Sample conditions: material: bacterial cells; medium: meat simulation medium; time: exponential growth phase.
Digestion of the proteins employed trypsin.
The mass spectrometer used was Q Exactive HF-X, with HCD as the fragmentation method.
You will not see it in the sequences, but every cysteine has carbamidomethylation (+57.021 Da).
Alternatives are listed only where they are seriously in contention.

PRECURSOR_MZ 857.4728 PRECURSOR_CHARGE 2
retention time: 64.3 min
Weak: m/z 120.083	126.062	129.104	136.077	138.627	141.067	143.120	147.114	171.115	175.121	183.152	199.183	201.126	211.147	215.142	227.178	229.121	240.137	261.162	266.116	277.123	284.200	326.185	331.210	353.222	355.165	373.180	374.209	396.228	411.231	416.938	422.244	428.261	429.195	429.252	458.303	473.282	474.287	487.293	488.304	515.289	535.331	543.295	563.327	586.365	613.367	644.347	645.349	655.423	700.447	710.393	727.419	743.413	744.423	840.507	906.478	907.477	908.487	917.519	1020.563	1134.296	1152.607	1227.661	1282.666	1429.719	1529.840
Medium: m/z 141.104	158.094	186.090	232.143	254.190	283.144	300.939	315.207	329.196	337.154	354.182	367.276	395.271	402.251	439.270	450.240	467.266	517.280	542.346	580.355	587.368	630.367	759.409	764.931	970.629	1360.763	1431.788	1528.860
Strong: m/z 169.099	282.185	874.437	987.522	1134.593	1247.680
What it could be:
1. NAPAIIFIDEIDAVGR | almost certain, 99%
Modifications: none | Chemical formula: C77H124N20O24 | Share of listed intensity explained: 71% | Bond coverage: 14 of 15 | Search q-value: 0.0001 | Neutral mass: 1712.931 Da
Peak identities: 120.08 (imm F), 141.10 (internal AP-CO), 143.12 (internal AV-CO), 158.09 (a(2)), 169.10 (internal AP), 171.12 (internal AV), 175.12 (y(1)), 186.09 (b(2)), 199.18 (internal II-CO), 201.13 (internal ID-CO), 227.18 (internal II), 229.12 (internal ID), 232.14 (y(2)), 240.14 (internal APA), 261.16 (internal IF), 266.12 (b(3)-NH3), 282.19 (internal PAI), 283.14 (b(3)), 326.19 (a(4)), 331.21 (y(3)), 337.15 (b(4)-NH3), 353.22 (internal APAI), 354.18 (b(4)), 395.27 (internal PAII), 402.25 (y(4)), 439.27 (a(5)), 450.24 (b(5)-NH3), 467.27 (b(5)), 517.28 (y(5)), 563.33 (b(6)-NH3), 580.36 (b(6)), 630.37 (y(6)), 655.42 (internal PAIIFI), 710.39 (b(7)-NH3), 727.42 (b(7)), 759.41 (y(7)), 764.93 (y(14) 2+), 840.51 (b(8)), 874.44 (y(8)), 987.52 (y(9)), 1134.59 (y(10)), 1247.68 (y(11)), 1360.76 (y(12)), 1528.86 (y(14))